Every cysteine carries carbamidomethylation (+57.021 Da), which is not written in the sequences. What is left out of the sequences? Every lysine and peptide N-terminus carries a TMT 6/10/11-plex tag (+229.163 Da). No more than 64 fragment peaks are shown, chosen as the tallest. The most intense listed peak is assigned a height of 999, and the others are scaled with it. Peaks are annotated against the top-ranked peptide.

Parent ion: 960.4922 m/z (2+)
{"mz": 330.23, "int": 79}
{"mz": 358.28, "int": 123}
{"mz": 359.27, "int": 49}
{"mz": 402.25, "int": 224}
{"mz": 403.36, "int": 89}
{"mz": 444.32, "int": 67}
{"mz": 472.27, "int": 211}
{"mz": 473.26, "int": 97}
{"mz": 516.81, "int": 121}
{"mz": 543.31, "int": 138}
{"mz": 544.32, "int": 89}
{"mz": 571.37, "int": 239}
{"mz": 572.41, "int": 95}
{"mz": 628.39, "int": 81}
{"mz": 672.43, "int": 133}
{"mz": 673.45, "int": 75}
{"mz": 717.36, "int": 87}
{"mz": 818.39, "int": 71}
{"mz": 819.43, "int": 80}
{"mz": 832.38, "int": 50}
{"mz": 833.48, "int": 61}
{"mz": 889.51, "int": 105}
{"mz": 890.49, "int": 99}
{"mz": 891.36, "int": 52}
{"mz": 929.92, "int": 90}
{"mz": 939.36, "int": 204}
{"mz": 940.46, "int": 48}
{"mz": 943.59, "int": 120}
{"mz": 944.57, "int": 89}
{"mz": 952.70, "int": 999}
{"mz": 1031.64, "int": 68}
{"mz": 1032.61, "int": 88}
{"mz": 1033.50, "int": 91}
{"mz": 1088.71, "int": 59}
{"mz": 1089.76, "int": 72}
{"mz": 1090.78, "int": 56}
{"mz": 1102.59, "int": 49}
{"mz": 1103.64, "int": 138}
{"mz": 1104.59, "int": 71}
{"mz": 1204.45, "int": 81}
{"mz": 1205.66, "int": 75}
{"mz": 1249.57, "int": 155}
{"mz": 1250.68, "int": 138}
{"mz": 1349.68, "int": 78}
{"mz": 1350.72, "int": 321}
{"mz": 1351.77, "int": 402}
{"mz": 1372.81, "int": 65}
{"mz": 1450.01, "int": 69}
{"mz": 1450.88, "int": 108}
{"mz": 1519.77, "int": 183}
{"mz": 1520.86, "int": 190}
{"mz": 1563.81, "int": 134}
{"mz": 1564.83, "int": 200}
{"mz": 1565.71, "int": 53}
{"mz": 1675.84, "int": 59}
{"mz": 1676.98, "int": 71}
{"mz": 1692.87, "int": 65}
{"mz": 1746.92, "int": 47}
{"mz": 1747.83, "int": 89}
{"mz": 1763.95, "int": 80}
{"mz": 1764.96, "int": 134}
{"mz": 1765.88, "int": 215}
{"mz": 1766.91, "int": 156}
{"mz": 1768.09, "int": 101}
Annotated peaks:
* 402.25 = y4
* 717.36 = y7 +SVE
* 818.39 = y8 +T
* 889.51 = y9 +A
* 1088.71 = y11 +QA
* 1349.68 = y13 +TC
* 358.28 = b1 +Q
* 472.27 = b2 +N
* 571.37 = b3 +V
* 672.43 = b4 +T
* 832.38 = b5 +C
* 1031.64 = b7 +QA
* 1102.59 = b8 +A
* 1372.81 = b11-NH3
* 330.23 = a1
* 444.32 = a2
* 543.31 = a3
* 943.59 = b6-NH3 or y10-NH3
* 572.41 = b3 13C
* 673.45 = b4 13C
Call: QNVTCQAATSVEGVAR, 99%
Molecular formula: C75[13C]4H135N24[15N]O28S
Theoretical neutral mass: 1918.9734 Da
Cleavages seen: 9 of 15
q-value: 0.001
Source protein: transketolase (PAPYR_458, A0ABQ8UYJ8)
Residues: 699-714
Neutral mass: 1918.970 Da
Residues whose order the peaks leave open: Q6-A7, S10-E12, G13-R16

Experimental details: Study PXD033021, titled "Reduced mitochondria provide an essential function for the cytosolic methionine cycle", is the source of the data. The biological material was derived from Paratrimastix pyriformis. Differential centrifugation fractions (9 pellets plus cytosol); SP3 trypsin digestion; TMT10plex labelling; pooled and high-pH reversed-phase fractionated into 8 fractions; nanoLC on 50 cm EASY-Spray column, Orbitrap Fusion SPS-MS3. Proteins were proteolysed with trypsin. Which instrument and fragmentation? Orbitrap Fusion and CID. MS2 resolution: low (0.5 m/z tolerance).